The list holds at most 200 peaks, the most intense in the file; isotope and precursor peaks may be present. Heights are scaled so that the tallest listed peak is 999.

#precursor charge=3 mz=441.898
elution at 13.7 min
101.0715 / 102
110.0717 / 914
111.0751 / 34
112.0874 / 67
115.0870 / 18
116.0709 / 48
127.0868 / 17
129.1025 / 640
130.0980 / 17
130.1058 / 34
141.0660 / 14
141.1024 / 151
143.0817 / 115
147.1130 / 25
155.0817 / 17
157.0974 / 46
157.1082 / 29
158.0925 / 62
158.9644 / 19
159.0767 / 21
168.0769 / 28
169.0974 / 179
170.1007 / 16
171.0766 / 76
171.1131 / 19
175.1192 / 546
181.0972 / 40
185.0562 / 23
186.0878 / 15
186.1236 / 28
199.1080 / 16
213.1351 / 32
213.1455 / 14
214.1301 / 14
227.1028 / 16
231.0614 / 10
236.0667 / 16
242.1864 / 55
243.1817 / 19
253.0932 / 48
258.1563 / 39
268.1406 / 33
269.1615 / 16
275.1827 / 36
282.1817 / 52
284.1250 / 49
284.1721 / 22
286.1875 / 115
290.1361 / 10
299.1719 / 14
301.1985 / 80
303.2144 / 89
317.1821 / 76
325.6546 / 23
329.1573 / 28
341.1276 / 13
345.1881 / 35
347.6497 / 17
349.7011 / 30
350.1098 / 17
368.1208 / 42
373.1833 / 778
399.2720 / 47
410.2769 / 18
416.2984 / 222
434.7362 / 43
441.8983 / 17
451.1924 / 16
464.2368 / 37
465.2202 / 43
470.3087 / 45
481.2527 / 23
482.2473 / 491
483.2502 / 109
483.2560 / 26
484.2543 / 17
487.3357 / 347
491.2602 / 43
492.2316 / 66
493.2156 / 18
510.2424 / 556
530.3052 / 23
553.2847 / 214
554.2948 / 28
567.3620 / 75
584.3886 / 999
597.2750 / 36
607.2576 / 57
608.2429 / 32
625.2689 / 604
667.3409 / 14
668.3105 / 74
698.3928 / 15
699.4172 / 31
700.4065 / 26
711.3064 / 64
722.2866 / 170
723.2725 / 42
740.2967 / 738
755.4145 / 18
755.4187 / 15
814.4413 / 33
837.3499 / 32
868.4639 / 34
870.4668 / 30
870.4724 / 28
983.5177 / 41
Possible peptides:
* RTDHDDPALKR, high
Modifications: none
Monoisotopic mass: 1322.6691 Da
Matched intensity: 75%
Backbone bonds with an ion: 9 of 10
Source protein: Cartilage intermediate layer protein 2 (CILP2, F7CCP9)
Taxon: Equus caballus
Observed mass: 1322.672 Da
Marked peaks: 110.0717: imm H, 111.0751: imm H isotope, 112.0874: imm R-NH3, 141.1024: int. PA-CO, 157.1082: y1-H2O, 158.0925: y1-NH3, 169.0974: int. PA, 170.1007: int. PA isotope, 175.1192: y1, 231.0614: int. DD, 242.1864: int. LK, 253.0932: int. DH, 258.1563: b2, 282.1817: int. PAL, 284.1250: int. DPA, 286.1875: y2-NH3, 303.2144: y2, 345.1881: a3, 368.1208: int. DHD, 373.1833: b3, 399.2720: y3-NH3, 410.2769: int. PALK, 416.2984: y3, 441.8983: p 3+, 470.3087: y4-NH3, 482.2473: a4, 483.2502: a4 isotope, 484.2543: a4 2nd isotope, 487.3357: y4, 492.2316: b4-H2O, 493.2156: b4-NH3, 510.2424: b4, 567.3620: y5-NH3, 584.3886: y5, 597.2750: a5, 607.2576: b5-H2O, 608.2429: b5-NH3, 625.2689: b5, 699.4172: y6, 722.2866: b6-H2O, 723.2725: b6-NH3, 740.2967: b6, 814.4413: y7, 837.3499: b7

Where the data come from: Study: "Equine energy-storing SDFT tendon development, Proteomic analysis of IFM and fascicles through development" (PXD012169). organism=Equus caballus. Sample conditions: material: superficial digital flexor tendon fascicles; time: 1-2 years. For digestion, trypsin was used. Tandem mass spectra were obtained on Q Exactive.